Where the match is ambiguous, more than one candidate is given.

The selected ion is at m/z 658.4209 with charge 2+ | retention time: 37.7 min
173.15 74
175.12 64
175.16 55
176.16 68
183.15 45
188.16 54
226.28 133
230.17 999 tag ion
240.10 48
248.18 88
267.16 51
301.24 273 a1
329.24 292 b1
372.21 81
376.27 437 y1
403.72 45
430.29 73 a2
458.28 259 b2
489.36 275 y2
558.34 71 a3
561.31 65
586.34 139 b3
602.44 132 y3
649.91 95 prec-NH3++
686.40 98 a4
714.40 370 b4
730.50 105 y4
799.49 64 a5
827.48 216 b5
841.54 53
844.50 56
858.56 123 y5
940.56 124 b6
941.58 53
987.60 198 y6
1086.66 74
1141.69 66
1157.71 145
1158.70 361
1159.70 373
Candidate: [TMT6plex]-VEQQILK[TMT6plex] (99%)
Elemental formula: C54[13C]8H108N12[15N]2O16 | Monoisotopic mass: 1314.8277 Da | Cleavages seen: 6 of 6 | Order not fixed by the main ion series: none

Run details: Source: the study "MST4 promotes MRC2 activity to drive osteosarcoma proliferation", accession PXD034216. The sample derives from Homo sapiens. Digestion protease: trypsin. Spectra were acquired by HCD fragmentation; the instrument was Orbitrap Fusion.